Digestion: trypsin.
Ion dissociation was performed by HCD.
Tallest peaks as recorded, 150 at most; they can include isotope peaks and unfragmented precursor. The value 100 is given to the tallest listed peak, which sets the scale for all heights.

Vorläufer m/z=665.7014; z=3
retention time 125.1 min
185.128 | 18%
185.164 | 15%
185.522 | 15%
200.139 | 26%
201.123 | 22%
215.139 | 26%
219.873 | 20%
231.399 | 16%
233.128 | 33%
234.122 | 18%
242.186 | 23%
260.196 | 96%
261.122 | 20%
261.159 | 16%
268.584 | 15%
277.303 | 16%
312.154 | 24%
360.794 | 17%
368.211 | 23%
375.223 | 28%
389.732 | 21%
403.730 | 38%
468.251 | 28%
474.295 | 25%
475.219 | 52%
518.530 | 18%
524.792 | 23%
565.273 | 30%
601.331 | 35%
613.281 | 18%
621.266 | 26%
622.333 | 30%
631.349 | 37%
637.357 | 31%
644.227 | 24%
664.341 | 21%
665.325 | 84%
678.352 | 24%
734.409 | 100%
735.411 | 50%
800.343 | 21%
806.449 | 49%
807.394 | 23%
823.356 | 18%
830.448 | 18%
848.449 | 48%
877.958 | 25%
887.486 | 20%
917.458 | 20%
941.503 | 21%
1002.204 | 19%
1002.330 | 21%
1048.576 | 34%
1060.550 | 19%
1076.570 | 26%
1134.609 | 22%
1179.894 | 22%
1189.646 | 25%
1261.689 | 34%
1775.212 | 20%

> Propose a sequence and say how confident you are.
IKENLHAIEVNPYVDLK
Confidence: 99%

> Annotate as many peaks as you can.
mz,ion
185.128,internal AI
233.128,internal PY-CO
242.186,b2
260.196,y2
261.122,internal PY
368.211,b6++
375.223,y3
403.730,b7++
474.295,y4
475.219,internal PYVD
524.792,b9++
631.349,b11++
637.357,y5
734.409,y6
735.411,y6 iso1
806.449,b7
830.448,y7-H2O
848.449,y7
941.503,y16++
1048.576,b9
1076.570,y9
1189.646,y10
1261.689,b11

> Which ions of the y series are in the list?
y2, y3, y4, y5, y6, y7, y9, y10 and y16.

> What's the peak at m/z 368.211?
The peak at m/z 368.211 is the ion b6++, which here means the first 6 residues (IKENLH), charge 2+.

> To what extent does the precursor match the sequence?
m/z calculated: 665.7018. Resulting error: -0.7 ppm.

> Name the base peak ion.
The ion at m/z 734.409 is y6, corresponding to the last 6 residues (PYVDLK), charge 1+.